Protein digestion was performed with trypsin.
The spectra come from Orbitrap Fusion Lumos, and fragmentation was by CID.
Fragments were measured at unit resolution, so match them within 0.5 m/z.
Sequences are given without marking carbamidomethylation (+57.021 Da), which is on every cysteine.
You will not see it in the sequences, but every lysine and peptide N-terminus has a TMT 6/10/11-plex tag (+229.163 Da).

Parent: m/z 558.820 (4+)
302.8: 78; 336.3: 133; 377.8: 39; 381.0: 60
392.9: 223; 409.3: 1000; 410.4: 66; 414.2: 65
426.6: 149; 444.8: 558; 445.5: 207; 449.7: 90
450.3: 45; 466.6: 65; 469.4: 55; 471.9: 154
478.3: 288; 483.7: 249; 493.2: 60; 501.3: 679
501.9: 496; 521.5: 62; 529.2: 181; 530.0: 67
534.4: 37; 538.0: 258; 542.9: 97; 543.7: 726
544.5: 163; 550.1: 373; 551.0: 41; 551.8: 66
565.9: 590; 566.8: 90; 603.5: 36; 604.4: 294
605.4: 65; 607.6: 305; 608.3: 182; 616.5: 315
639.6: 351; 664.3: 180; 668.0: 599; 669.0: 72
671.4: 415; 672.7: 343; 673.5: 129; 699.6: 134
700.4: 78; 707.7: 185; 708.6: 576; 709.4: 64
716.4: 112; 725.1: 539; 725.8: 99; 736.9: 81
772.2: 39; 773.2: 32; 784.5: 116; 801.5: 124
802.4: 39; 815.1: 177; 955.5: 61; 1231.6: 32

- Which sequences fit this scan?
  ALEQLNGFELAGRPMK
Confidence: 0.99

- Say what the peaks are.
  - y3, 604.4
- y3^2+, 302.8
- y4^2+, 381.0
- y5^2+, 409.3
- y6^2+, 444.8
- y7^2+, 501.3
- y8^2+, 565.9
- y8^3+, 377.8
- y9^2+, 639.6
- y10^2+, 668.0
- y11^2+, 725.1
- y11^3+, 483.7
- y12^3+, 521.5
- b2, 414.2
- b4, 671.4
- b4^2+, 336.3
- b5, 784.5
- b5^2+, 392.9
- b7, 955.5
- b8^2+, 551.8
- b9, 1231.6
- b9^2+, 616.5
- b10^2+, 672.7
- b11^2+, 708.6
- b12^2+, 736.9
- b13^2+, 815.1
- b8-H2O^2+, 542.9
- b11-H2O^2+, 699.6
- y11-NH3^2+ or y11-H2O^2+, 716.4
- y3 isotope, 605.4

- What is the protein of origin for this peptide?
  RNA-binding protein 39 (RBM39, Q14498), residues 307 to 322.

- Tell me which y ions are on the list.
  y3, y4, y5, y6, y7, y8, y9, y10, y11 and y12.

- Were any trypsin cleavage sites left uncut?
  Missed cleavages: none.